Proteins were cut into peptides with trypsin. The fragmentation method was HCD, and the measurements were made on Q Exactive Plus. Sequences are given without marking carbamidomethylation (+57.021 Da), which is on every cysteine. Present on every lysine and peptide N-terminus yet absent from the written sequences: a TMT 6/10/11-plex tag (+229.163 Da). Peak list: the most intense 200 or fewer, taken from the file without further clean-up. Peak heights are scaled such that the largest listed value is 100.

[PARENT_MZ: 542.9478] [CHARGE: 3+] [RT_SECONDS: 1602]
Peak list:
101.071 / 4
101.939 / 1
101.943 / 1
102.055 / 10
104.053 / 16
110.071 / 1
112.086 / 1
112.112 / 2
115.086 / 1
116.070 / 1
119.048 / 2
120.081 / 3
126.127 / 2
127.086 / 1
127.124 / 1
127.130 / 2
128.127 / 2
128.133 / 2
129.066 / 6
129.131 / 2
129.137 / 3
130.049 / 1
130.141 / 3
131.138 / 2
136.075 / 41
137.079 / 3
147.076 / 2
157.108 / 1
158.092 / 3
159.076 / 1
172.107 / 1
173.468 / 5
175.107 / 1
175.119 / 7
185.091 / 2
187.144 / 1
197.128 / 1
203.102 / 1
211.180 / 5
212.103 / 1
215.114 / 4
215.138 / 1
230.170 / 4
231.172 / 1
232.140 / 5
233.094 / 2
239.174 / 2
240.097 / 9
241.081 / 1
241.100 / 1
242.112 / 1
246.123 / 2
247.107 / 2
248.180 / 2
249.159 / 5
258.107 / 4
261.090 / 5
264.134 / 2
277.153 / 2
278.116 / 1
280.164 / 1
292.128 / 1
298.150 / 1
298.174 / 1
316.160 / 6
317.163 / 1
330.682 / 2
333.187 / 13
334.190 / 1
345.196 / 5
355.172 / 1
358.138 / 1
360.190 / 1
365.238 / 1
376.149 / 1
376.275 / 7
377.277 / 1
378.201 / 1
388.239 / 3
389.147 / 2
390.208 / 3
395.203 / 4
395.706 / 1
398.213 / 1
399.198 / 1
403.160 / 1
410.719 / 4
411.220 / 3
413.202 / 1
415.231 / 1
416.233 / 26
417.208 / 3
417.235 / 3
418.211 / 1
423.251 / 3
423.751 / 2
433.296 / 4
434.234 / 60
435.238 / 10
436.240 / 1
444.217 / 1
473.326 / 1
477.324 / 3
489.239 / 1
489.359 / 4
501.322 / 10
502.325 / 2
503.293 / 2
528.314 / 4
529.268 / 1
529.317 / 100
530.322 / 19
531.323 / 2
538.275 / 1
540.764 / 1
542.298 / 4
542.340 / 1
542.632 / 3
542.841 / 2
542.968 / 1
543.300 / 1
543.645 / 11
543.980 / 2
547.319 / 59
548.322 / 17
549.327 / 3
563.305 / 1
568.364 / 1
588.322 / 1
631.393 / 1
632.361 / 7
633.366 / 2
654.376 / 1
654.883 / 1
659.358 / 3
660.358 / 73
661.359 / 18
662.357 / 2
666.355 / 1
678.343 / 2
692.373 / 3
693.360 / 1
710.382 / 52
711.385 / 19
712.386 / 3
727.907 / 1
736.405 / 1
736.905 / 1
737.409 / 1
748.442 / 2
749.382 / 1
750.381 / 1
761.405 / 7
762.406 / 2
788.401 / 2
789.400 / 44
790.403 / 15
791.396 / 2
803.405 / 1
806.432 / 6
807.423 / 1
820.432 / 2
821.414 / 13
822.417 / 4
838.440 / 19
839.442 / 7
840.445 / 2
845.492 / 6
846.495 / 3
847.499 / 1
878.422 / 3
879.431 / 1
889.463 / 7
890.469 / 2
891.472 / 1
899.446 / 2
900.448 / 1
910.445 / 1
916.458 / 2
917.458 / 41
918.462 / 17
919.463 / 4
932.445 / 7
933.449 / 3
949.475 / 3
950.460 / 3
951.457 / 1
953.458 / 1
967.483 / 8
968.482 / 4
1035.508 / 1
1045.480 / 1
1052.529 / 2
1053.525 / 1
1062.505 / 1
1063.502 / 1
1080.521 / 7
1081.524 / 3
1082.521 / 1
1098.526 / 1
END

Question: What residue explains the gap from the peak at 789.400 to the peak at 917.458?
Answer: Measured gap 128.058 versus residue mass 128.059: a match to glutamine (Q).

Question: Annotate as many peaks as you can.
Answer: imm Q at 101.071, imm E at 102.055, imm M at 104.053, imm R-NH3 at 112.086, reporter at 126.127, reporter at 127.124, reporter at 127.130, reporter at 128.127, reporter at 128.133, reporter at 129.131, reporter at 129.137, reporter at 130.141, reporter at 131.138, imm Y at 136.075, imm Y isotope at 137.079, y1-H2O at 157.108, y1-NH3 at 158.092, int(TG) at 159.076, int(TT-CO) at 175.107, y1 at 175.119, int(TT-H2O) at 185.091, int(LT-CO) at 187.144, int(LT-H2O) at 197.128, int(TT) at 203.102, y2-NH3 at 215.114, int(LT) at 215.138, cleaved tag at 230.170, cleaved tag isotope at 231.172, y2 at 232.140, int(ME-CO) at 233.094, int(EQ-H2O) at 240.097, int(EQ-H2O) isotope at 241.100, int(YL-CO) at 249.159, int(EQ) at 258.107, int(ME) at 261.090, int(QY-CO) at 264.134, int(YL) at 277.153, int(QY) at 292.128, y3-NH3 at 316.160, y3-NH3 isotope at 317.163, y3 at 333.187, y3 isotope at 334.190, b1 at 345.196, int(YLT-H2O) at 360.190, int(YLT) at 378.201, a2 at 388.239, int(MEQ) at 389.147, y7-H2O 2+ at 410.719, y7-H2O 2+ isotope at 411.220, b2 at 416.233, y4-NH3 at 417.208, b2 isotope at 417.235, y4-NH3 isotope at 418.211, y4 at 434.234, y4 isotope at 435.238, y4 2nd isotope at 436.240, a3 at 501.322, a3 isotope at 502.325, b3 at 529.317, b3 isotope at 530.322, b3 2nd isotope at 531.323, y9-H2O 2+ at 540.764, y5 at 547.319, y5 isotope at 548.322, y5 2nd isotope at 549.327, a4 at 632.361, a4 isotope at 633.366, b4 at 660.358, b4 isotope at 661.359, b4 2nd isotope at 662.357, y6-H2O at 692.373, y6-NH3 at 693.360, y6 at 710.382, y6 isotope at 711.385, y6 2nd isotope at 712.386, a5 at 761.405, a5 isotope at 762.406, b5 at 789.400, b5 isotope at 790.403, y7-H2O at 820.432, y7-NH3 at 821.414, y7-NH3 isotope at 822.417, y7 at 838.440, y7 isotope at 839.442, y7 2nd isotope at 840.445, a6 at 889.463, a6 isotope at 890.469, a6 2nd isotope at 891.472, b6-H2O at 899.446, b6-H2O isotope at 900.448, b6 at 917.458, b6 isotope at 918.462, b6 2nd isotope at 919.463, y8-H2O at 949.475, y8-NH3 at 950.460, y8-NH3 isotope at 951.457, y8 at 967.483, y8 isotope at 968.482, a7 at 1052.529, a7 isotope at 1053.525, b7-H2O at 1062.505, b7-NH3 at 1063.502, b7 at 1080.521, b7 isotope at 1081.524, b7 2nd isotope at 1082.521, y9 at 1098.526

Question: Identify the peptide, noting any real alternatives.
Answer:
- DALMEQYLTTGR - 99%

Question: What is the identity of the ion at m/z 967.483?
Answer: The ion at m/z 967.483 is y8, corresponding to the last 8 residues (EQYLTTGR), charge 1+.

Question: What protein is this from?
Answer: Acyltransferase-like protein (CTHT_0068560, G0SH37, Chaetomium thermophilum), residues 347 to 358.

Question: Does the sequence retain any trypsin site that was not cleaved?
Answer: No missed sites.

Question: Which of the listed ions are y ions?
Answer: y1, y2, y3, y4, y5, y6, y7, y8 and y9.